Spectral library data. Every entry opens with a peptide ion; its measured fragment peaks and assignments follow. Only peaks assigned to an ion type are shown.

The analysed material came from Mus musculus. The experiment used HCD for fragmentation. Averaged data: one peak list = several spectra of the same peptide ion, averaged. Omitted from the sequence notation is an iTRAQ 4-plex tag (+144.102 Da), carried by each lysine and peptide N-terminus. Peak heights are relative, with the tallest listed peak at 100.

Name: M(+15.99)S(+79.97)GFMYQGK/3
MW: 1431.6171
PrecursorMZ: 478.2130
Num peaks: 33
104.053 7 imm. M
120.081 5 imm. F
136.076 100 imm. Y
145.107 3 whole tag
230.136 8 y3-17^2
238.653 3 y3^2
267.117 5 MY-28 internal
291.217 12 y1
292.128 8 YQ internal
295.112 2 MY internal
311.669 5 y4-17^2
320.184 6 y4^2
348.238 88 y2
361.168 7 b2-98
418.188 13 b3-98
458.286 12 y3-18
459.148 2 b2
459.270 47 y3-17
476.297 34 y3
565.256 15 b4-98
599.238 5 b4-64
622.332 2 y4-17
635.239 26 a4
639.361 20 y4
663.236 67 b4
696.297 15 b5-98
730.274 4 b5-64
766.281 12 a5
794.276 50 b5
859.356 2 b6-98
929.352 3 a6
930.368 2 a6 isotope
957.342 5 b6
Posterior probability: 99%

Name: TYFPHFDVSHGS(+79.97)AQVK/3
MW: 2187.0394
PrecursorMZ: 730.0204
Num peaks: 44
110.071 44 imm. H
120.081 6 imm. F
218.159 14 a1
235.118 17 PH internal
246.158 17 b1
291.214 29 y1
390.284 16 y2
395.705 16 b5^2
409.220 20 b2
426.743 19 y7-98^2
470.264 11 y8-98^2
475.733 12 y7^2
497.212 9 PHFD internal
518.339 9 y3
519.789 9 y9-98^2
526.750 75 b7^2
528.292 28 a3
556.289 55 b3
576.288 14 b8^2
589.379 14 y4
596.278 6 PHFDV internal
610.792 20 b9-18^2
611.301 9 b9-18^2 isotope
619.801 10 b9^2
658.404 17 y5-98
688.333 7 b10^2
697.360 100 precursor-98^3
715.421 66 y6-98
716.841 9 b11^2
719.365 16 y12-98^2
724.342 8 precursor-17^3
767.899 49 y13-98^2
790.398 11 b5
816.890 11 y13^2
841.425 14 y14-98^2
850.903 10 b14-98^2
852.471 18 y7-98
922.966 11 y15-98^2
937.467 6 b6
939.508 26 y8-98
1052.497 17 b7
1151.577 8 b8
1153.606 9 y10-98
1300.675 8 y11-98
Posterior probability: 99%

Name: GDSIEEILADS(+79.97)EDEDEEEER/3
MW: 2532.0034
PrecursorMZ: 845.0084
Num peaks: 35
102.056 27 imm. E
145.109 4 whole tag
175.120 13 y1
185.130 3 LA internal
187.072 4 AD internal
217.084 2 ED-28 internal
227.068 4 ED-18 internal
241.083 14 EE-18 internal
245.078 4 ED internal
259.093 5 EE internal
304.163 13 y2
317.161 4 b2
386.181 3 b3-18
404.192 9 b3
433.206 12 y3
489.286 2 a4
499.265 8 b4-18
517.278 14 b4
562.252 10 y4
646.318 25 b5
673.282 2 y5-18
682.251 3 y11-98^2
691.292 15 y5
747.362 3 a6
775.361 100 b6
806.323 17 y6
888.443 41 b7
917.344 5 y7-18
935.365 13 y7
1001.534 14 b8
1050.388 15 y8
1248.460 3 y10-98
1363.485 7 y11-98
1364.494 10 y11-98 isotope
1434.529 4 y12-98
Posterior probability: 99%